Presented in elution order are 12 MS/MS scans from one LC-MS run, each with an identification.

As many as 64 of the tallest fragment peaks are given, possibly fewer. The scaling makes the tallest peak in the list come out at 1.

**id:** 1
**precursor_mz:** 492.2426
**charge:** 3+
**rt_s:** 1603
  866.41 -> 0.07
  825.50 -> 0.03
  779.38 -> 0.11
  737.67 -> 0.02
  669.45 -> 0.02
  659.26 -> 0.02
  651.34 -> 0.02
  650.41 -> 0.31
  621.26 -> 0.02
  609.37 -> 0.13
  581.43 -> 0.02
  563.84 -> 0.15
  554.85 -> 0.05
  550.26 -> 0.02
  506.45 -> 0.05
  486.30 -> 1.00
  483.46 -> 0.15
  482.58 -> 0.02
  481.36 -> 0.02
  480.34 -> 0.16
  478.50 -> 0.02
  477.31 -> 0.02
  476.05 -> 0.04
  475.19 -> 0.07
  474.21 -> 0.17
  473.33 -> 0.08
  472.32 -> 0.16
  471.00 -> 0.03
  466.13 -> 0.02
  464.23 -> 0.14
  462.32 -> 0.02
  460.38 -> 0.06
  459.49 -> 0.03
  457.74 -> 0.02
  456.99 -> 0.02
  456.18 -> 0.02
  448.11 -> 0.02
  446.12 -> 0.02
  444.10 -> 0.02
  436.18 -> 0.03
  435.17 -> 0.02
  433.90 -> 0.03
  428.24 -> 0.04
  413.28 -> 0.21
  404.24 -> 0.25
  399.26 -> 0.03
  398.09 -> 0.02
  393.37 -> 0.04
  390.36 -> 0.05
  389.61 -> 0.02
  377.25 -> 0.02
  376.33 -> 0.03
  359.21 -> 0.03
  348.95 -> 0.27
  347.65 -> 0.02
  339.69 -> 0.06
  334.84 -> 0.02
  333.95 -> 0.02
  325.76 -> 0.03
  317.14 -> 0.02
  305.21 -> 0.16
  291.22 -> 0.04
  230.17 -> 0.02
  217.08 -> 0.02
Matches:
1) [TMT6plex]-LEHSEWDSSR - confident, 99%
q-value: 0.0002; Species: Homo sapiens; Measured neutral mass: 1473.706 Da; Stretches of unproven order: L1-E2, S8-R10
Peak annotations:
ion	m/z
precursor-H2O 3+	486.30
y5	650.41
b4 2+	348.95
b5-H2O 2+	404.24
b5 2+	413.28
b2	472.32
b3 2+	305.21
b7 2+	563.84
y4	464.23
b3	609.37
y6	779.38
y7	866.41
b6 2+	506.45
y6 2+	390.36
y5 2+	325.76
y7 2+	433.90
b5	825.50
y5 M+1	651.34

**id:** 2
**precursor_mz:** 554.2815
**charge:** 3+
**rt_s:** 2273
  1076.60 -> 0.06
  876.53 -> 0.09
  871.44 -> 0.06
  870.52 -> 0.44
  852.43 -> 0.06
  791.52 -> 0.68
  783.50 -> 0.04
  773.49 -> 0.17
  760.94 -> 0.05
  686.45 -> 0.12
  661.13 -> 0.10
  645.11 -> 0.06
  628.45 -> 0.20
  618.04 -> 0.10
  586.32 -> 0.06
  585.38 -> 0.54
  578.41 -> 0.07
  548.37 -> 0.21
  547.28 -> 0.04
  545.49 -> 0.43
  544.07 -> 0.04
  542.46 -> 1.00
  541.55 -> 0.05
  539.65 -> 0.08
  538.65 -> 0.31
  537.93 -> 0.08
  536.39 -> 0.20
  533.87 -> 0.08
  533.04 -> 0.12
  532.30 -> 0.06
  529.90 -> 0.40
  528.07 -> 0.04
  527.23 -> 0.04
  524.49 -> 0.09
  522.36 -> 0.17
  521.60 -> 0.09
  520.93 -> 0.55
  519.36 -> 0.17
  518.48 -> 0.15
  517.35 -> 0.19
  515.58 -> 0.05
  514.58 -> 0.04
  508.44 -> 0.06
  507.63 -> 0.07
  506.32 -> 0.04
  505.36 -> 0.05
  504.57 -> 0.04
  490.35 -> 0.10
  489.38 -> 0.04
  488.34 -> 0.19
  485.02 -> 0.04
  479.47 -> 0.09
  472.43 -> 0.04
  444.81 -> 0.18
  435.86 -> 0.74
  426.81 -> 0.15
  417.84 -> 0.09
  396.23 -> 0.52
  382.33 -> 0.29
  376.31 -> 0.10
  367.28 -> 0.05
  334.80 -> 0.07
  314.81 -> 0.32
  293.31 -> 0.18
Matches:
1) [TMT6plex]-HFNYPSTPPSER - confident, 99%
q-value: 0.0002; Species: Homo sapiens; Measured neutral mass: 1659.823 Da; Stretches of unproven order: F2-N3, P9-R12
Peak annotations:
ion	m/z
y8 2+	435.86
b4	791.52
y5	585.38
b4 2+	396.23
y8	870.52
b7-H2O 2+	529.90
b3 2+	314.81
b7 2+	538.65
precursor-H2O 3+	548.37
b3	628.45
y9 2+	517.35
y4	488.34
y5 2+	293.31
b5 2+	444.81
y7	773.49
y8-H2O 2+	426.81
y6	686.45
b6-H2O 2+	479.47
y6-H2O 2+	334.80
b8-H2O 2+	578.41
b7	1076.60
y5 M+1	586.32
b1	367.28
y4 M+1	489.38

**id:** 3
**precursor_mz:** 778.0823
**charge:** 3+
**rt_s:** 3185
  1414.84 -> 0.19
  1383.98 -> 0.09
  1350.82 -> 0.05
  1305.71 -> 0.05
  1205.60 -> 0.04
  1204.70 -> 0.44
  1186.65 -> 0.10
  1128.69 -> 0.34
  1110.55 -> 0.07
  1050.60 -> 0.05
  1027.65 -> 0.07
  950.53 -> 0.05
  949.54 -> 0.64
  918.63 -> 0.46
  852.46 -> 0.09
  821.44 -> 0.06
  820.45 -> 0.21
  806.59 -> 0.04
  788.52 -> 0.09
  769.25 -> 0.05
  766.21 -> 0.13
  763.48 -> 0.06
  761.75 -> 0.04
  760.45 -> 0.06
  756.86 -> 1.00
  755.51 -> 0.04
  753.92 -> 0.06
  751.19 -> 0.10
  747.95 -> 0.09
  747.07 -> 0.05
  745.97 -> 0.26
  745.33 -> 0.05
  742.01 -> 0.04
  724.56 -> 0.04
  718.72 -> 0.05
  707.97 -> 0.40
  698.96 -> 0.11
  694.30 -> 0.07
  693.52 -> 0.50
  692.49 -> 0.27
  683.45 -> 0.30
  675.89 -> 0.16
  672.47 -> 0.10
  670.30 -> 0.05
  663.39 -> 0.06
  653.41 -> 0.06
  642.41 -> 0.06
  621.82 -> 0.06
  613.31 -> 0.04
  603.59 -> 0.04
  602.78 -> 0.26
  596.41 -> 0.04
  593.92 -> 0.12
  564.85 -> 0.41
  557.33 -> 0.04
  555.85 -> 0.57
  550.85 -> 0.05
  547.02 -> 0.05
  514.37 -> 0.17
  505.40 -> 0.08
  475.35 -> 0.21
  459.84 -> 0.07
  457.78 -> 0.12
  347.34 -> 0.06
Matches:
1) [TMT6plex]-RPM[Oxidation]LGPSEETAPQPPPAGVR - fairly confident, 90%
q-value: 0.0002; Species: Homo sapiens; Measured neutral mass: 2331.225 Da; Stretches of unproven order: R1-P6, S7-T10, P15-R20
Peak annotations:
ion	m/z
b12 2+	756.86
y7	693.52
y9	918.63
b11 2+	707.97
b13 2+	820.45
b11	1414.84
b11-H2O 2+	698.96
b10 2+	672.47
y9 2+	459.84
y7 2+	347.34
y14 2+	718.72
y6	596.41

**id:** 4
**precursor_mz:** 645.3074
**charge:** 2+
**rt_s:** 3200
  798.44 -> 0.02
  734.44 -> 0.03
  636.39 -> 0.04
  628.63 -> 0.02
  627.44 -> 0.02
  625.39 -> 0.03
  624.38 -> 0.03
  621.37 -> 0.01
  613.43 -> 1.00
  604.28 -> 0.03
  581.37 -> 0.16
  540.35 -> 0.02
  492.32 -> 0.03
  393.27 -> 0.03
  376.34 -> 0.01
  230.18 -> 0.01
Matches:
1) [TMT6plex]-FDIEM[Oxidation]SM[Oxidation]R - fairly confident, 90%
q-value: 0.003; Species: Homo sapiens; Measured neutral mass: 1288.600 Da; Stretches of unproven order: F1-D2, I3-E4, M5-R8
Peak annotations:
ion	m/z
precursor-H2O 2+	636.39
b2	492.32
b4	734.44

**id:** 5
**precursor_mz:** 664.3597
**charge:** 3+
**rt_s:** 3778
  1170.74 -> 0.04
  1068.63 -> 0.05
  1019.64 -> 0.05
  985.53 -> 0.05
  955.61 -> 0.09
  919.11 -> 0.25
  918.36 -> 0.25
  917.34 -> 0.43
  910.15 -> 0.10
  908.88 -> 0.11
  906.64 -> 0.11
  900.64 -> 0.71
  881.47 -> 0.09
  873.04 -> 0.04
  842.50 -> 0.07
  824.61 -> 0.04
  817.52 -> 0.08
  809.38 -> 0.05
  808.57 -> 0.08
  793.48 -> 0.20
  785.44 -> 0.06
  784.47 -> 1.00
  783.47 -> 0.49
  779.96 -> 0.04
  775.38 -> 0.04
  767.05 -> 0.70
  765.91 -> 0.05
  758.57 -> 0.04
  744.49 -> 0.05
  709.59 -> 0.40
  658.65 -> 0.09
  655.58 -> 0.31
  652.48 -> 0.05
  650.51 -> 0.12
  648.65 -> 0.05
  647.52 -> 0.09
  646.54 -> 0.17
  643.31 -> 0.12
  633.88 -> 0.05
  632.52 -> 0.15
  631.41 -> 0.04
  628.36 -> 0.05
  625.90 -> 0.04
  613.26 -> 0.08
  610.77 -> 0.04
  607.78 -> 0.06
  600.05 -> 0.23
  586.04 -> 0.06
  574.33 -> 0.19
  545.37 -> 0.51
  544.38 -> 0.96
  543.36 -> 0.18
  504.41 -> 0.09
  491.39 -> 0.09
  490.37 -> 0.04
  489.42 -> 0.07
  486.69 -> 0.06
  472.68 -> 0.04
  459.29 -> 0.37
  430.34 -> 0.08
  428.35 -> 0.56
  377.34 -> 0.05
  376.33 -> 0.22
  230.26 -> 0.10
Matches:
1) [TMT6plex]-NDDREILLEC[Carbamidomethyl]QK[TMT6plex] - confident, 99%
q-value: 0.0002; Species: Homo sapiens; Measured neutral mass: 1990.057 Da; Stretches of unproven order: E9-C10
Peak annotations:
ion	m/z
y10 2+	767.05
y9 2+	709.59
b2	459.29
b9-H2O 2+	655.58
b8 2+	600.05
y1	376.33
y4	793.48
b3	574.33
b7 2+	543.36
y5	906.64
b2 2+	230.26
precursor-H2O 3+	658.65
y2	504.41
b11 2+	808.57
b5 2+	430.34
b5-NH3	842.50
b7-NH3	1068.63
y1 M+1	377.34
b10 2+	744.49
y6	1019.64
y8 2+	631.41
y11 2+	824.61
y4-H2O	775.38

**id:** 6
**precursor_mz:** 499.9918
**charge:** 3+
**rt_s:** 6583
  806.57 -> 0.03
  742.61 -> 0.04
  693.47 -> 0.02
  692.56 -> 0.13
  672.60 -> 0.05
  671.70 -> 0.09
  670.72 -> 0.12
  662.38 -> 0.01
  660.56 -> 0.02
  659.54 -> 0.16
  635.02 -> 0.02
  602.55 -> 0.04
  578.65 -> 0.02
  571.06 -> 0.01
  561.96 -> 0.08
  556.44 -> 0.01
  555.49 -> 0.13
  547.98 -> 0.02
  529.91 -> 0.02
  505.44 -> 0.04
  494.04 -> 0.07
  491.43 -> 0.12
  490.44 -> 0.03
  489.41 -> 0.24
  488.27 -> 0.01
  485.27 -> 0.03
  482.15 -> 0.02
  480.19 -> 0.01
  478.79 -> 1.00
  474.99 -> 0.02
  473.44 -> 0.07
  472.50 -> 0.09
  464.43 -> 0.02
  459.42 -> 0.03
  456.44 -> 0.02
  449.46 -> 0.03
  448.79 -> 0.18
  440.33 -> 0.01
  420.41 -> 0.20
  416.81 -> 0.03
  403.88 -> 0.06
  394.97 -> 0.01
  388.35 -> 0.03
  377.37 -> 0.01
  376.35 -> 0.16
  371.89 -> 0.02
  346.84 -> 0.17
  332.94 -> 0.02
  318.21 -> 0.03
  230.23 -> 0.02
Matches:
1) [TMT6plex]-LLVHM[Oxidation]GLLK[TMT6plex] - confident, 99%
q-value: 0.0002; Species: Homo sapiens; Measured neutral mass: 1496.954 Da; Stretches of unproven order: L1-V3
Peak annotations:
ion	m/z
y2	489.41
b5 2+	420.41
b6 2+	448.79
b4 2+	346.84
y4	659.54
y1	376.35
b4	692.56
b3	555.49
y6 2+	472.50
b8 2+	561.96
y5 2+	403.88
b7 2+	505.44
y3	602.55
y5	806.57
y2 M+1	490.44
y4 M+1	660.56
b4 M+1	693.47
b3 M+1	556.44
y1 M+1	377.37

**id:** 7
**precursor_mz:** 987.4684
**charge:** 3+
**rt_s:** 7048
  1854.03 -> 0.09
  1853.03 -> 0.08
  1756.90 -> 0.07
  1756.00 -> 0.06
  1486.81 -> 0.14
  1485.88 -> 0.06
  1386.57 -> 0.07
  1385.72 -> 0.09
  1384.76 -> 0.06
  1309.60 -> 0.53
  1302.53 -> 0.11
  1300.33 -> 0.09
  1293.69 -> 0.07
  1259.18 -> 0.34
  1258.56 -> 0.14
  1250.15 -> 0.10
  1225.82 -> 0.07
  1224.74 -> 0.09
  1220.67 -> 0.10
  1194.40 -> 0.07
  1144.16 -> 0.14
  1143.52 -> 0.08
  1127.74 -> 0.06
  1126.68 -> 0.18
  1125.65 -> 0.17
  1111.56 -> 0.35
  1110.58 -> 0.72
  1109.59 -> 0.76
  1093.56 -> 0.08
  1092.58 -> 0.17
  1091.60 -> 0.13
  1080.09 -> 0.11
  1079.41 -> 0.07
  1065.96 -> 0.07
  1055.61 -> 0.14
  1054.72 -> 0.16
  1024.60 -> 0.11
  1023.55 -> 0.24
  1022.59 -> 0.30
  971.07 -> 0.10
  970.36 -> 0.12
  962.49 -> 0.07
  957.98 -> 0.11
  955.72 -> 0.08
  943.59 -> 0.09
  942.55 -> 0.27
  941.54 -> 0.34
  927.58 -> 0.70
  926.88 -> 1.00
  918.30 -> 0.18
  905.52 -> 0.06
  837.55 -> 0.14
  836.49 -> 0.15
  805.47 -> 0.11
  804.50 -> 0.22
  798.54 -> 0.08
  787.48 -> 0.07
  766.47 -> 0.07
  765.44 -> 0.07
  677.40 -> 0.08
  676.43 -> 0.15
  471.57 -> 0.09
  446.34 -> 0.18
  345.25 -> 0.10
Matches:
1) [TMT6plex]-DPYC[Carbamidomethyl]AWSPPTATC[Carbamidomethyl]VALHQTESPSR - confident, 99%
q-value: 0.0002; Species: Homo sapiens; Measured neutral mass: 2959.383 Da; Stretches of unproven order: P2-C4, P8-A11, T19-E20, S21-R24
Peak annotations:
ion	m/z
y17 2+	926.88
b7	1109.59
y8	941.54
b6	1022.59
b6 M+1	1023.55
y7	804.50
y4	446.34
y10	1125.65
b7-NH3	1092.58
y9	1054.72
y6	676.43
b5	836.49
b20 2+	1258.56
y9 M+1	1055.61
b7-H2O	1091.60
y18 2+	970.36
y7 M+1	805.47
b1	345.25
y11	1224.74
y8 2+	471.57
y6 M+1	677.40
b7-NH3 M+1	1093.56
b18 2+	1143.52
b17 2+	1079.41
y11 M+1	1225.82
b4	765.44
y7-NH3	787.48
y13	1485.88
y12	1384.76

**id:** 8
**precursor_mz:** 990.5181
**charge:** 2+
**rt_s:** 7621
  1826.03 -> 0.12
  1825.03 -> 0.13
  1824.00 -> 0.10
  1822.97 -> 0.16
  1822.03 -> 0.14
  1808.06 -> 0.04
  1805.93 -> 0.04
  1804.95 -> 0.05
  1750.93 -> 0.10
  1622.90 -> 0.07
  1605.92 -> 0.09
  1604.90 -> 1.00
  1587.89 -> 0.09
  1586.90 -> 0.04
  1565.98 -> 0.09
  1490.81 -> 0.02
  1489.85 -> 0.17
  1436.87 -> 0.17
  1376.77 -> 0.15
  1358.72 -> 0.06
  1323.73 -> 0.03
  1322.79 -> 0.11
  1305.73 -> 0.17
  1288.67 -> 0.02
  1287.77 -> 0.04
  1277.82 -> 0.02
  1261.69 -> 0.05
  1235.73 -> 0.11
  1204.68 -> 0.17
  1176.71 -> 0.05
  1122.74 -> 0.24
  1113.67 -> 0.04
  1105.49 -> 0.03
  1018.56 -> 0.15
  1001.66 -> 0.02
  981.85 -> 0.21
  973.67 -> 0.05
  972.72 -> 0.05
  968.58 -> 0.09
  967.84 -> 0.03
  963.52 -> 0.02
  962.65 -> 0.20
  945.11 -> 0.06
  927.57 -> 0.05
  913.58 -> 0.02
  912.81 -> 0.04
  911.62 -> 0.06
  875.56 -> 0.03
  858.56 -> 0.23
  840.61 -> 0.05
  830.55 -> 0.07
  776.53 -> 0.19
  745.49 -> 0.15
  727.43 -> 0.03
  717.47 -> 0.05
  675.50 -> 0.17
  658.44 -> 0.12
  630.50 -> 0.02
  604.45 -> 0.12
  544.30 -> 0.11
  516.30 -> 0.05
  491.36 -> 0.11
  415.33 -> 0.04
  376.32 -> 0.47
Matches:
1) [TMT6plex]-GQENSLC[Carbamidomethyl]WTALDK[TMT6plex] - confident, 99%
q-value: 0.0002; Species: Homo sapiens; Measured neutral mass: 1979.022 Da; Stretches of unproven order: G1-Q2
Peak annotations:
ion	m/z
b12	1604.90
y1	376.32
y7	1122.74
b6	858.56
precursor-H2O 2+	981.85
y6	962.65
y5	776.53
y10	1436.87
b9	1305.73
y4	675.50
b8	1204.68
b11	1489.85
b7	1018.56
b5	745.49
b10	1376.77
y3	604.45
b4	658.44
y2	491.36
b3	544.30
y8	1235.73
y9	1322.79
b12 M+1	1605.92
y11	1565.98
b12-NH3	1587.89
a6	830.55
b10-H2O	1358.72
a8	1176.71
a5	717.47
b6-H2O	840.61
a3	516.30
b12-H2O	1586.90
b2	415.33
b9-H2O	1287.77
y9 M+1	1323.73
b5-H2O	727.43
b11 M+1	1490.81
y6 M+1	963.52
a4	630.50
b7-NH3	1001.66

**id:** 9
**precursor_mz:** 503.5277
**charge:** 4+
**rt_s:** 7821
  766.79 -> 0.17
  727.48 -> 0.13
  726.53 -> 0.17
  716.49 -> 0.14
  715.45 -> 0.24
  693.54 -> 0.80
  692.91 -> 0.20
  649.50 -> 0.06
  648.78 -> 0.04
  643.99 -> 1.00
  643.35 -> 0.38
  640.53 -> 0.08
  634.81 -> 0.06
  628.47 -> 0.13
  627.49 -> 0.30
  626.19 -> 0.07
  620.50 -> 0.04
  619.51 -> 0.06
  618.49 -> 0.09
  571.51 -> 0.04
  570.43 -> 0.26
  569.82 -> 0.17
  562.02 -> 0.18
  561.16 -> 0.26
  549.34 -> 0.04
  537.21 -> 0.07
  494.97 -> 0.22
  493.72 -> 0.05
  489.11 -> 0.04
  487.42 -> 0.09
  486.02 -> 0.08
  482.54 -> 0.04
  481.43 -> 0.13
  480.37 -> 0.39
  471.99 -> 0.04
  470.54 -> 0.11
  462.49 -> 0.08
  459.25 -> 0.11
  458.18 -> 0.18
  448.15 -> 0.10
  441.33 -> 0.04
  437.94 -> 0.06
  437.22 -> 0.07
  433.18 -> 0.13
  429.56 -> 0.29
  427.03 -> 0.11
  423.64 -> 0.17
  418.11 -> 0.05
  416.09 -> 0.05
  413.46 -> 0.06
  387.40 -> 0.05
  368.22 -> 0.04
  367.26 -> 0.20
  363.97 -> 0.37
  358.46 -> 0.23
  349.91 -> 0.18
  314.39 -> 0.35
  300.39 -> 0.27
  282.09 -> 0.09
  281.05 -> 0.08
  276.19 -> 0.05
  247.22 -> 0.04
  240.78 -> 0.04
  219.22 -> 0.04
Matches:
1) [TMT6plex]-HIFVFQASHPLSWGR - confident, 99%
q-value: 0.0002; Species: Homo sapiens; Measured neutral mass: 2010.082 Da; Stretches of unproven order: Q6-A7, L11-R15
Peak annotations:
ion	m/z
b2	480.37
y11 2+	643.35
b4 2+	363.97
b3 2+	314.39
b3	627.49
y11 3+	429.56
y6	715.45
y6 2+	358.46
b1	367.26
y12 2+	692.91
y10 2+	569.82
b4	726.53
y13 2+	766.79
y6 M+1	716.49
b2 M+1	481.43
b3 M+1	628.47
y7 2+	427.03
y8 2+	470.54
y5	618.49
b1 M+1	368.22

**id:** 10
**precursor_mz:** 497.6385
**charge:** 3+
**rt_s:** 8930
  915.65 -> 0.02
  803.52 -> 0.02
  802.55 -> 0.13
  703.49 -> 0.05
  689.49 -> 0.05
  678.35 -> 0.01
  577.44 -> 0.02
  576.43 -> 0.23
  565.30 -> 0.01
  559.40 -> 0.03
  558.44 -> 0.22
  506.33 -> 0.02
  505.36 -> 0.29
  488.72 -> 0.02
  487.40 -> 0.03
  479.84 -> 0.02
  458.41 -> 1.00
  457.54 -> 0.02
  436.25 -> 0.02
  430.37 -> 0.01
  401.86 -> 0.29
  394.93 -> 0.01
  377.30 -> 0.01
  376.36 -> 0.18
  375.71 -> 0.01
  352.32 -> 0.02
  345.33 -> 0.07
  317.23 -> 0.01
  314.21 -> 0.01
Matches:
1) [TMT6plex]-SAAMLVLAEK[TMT6plex] - confident, 99%
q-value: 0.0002; Species: Homo sapiens; Measured neutral mass: 1489.894 Da; Stretches of unproven order: S1-L5
Peak annotations:
ion	m/z
b7 2+	458.41
y2	505.36
b6 2+	401.86
y3	576.43
b9 2+ or y3-H2O	558.44
y1	376.36
b6	802.55
y4 2+	345.33
b5	703.49
y4	689.49
y2-H2O	487.40
b5 2+	352.32
y2 M+1	506.33
b7	915.65
y3 M+1	577.44
b6 M+1	803.52
y1 M+1	377.30

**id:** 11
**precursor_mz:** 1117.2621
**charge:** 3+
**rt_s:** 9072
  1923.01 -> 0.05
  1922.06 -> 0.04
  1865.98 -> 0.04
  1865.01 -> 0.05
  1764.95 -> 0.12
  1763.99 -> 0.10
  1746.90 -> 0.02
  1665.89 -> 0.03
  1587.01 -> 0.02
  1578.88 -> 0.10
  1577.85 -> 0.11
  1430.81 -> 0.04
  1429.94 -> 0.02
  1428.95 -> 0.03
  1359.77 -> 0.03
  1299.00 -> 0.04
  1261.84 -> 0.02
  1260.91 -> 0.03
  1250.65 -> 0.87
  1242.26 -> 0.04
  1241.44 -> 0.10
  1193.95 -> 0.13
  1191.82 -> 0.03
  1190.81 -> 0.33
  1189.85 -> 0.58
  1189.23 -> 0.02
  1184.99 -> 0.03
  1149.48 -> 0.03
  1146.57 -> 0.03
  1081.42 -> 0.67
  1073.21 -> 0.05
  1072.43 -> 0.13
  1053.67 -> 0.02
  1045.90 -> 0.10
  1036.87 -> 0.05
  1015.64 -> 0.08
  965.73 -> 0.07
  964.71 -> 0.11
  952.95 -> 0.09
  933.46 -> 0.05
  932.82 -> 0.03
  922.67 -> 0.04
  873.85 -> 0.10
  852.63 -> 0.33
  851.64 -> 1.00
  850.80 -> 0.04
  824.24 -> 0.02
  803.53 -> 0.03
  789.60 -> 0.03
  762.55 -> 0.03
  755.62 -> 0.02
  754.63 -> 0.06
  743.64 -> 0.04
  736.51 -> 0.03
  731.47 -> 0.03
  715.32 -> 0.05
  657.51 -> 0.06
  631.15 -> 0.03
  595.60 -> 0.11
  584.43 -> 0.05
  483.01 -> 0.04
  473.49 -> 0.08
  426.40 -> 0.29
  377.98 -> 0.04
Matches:
1) [TMT6plex]-ETSTNGPVSQEAFSVTGPAAPGALPPPSPK[TMT6plex] - confident, 99%
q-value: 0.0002; Species: Homo sapiens; Measured neutral mass: 3348.764 Da; Stretches of unproven order: E1-N5, G6-V8, S9-E11, S14-V15, P18-A19, P21-A23, P27-S28, P29-K30
Peak annotations:
ion	m/z
y6	851.64
b20 2+	1081.42
y10	1189.85
y10 M+1	1190.81
y6 M+1	852.63
y6 2+	426.40
b23 2+	1193.95
b20-H2O 2+	1072.43
b15 M+1	1764.95
b13	1577.85
y7	964.71
y10 2+	595.60
b15	1763.99
b19 2+	1045.90
b15-H2O 2+	873.85
b13 M+1	1578.88
b24-H2O 2+	1241.44
b17-H2O 2+ or b17-NH3 2+	952.95
y2	473.49
b8	1015.64
y7 M+1	965.73
y5	754.63
y4	657.51
b17 M+1	1923.01
b16	1865.01
b17	1922.06
b12	1430.81
b25 2+	1299.00
y7 2+	483.01
b16 M+1	1865.98
y5 2+	377.98
y14 2+	743.64
b5	762.55
y11	1260.91
b11	1359.77
y11 2+	631.15
y13	1428.95
y5-H2O	736.51
y15	1587.01
y11 M+1	1261.84
y13 M+1	1429.94
y5 M+1	755.62
b15-NH3	1746.90

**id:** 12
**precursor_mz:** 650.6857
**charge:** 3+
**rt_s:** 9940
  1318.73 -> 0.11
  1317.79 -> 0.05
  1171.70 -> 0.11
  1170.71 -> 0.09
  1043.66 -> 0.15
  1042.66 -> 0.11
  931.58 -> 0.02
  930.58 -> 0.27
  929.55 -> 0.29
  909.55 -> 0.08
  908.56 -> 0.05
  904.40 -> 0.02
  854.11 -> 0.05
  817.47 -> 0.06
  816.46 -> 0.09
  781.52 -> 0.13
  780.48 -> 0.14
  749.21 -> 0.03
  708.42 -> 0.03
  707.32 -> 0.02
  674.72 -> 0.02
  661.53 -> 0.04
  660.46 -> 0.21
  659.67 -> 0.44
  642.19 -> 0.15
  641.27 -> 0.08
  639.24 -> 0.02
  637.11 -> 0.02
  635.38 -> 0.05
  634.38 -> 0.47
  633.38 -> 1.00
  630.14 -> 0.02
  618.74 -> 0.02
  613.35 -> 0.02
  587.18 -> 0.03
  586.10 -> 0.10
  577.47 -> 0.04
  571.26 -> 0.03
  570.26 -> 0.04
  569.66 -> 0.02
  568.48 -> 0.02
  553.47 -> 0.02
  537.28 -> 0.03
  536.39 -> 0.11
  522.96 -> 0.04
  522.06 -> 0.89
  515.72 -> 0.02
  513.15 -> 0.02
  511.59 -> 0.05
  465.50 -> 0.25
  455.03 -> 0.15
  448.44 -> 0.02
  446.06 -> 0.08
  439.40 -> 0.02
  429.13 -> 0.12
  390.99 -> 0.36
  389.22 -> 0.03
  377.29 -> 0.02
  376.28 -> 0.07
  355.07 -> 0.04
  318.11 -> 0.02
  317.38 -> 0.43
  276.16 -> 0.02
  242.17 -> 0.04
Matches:
1) [TMT6plex]-LDDNELIQFPC[Carbamidomethyl]K[TMT6plex] - confident, 99%
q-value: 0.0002; Species: Homo sapiens; Measured neutral mass: 1949.035 Da; Stretches of unproven order: L1-E5
Peak annotations:
ion	m/z
y3	633.38
b7 2+	522.06
y3 M+1	634.38
b9 2+	659.67
y3 2+	317.38
y4 2+	390.99
b6	929.55
b6 2+	465.50
y5 2+	455.03
y4	780.48
b7	1042.66
y2	536.39
b8 2+	586.10
b5	816.46
b8	1170.71
y1	376.28
b5 M+1	817.47
b9	1317.79
y6 2+	511.59
y5	908.56
y2 M+1	537.28
y1 M+1	377.29

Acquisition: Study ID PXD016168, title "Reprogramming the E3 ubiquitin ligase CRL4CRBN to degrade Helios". The sample analysed here came from Homo sapiens. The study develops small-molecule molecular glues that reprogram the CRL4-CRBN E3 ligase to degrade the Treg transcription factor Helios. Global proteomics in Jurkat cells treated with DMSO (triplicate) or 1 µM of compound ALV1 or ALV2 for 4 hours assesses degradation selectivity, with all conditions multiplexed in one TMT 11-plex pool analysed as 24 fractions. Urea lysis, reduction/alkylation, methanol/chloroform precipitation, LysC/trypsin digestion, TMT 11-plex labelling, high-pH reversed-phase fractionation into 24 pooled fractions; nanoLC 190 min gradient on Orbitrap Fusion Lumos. Recorded for this sample: run type: fraction series; strain: Jurkat; material: cells; health: T-cell acute lymphoblastic leukemia cell line; time: 4 hours; tmt channels: vehicle (DMSO) x3, ALV1 1 µM, ALV2 1 µM; fraction: 20. Digestion of the proteins employed trypsin. The spectra come from Orbitrap Fusion Lumos, and fragmentation was by CID. The fragment scans are low resolution (about ±0.5 m/z).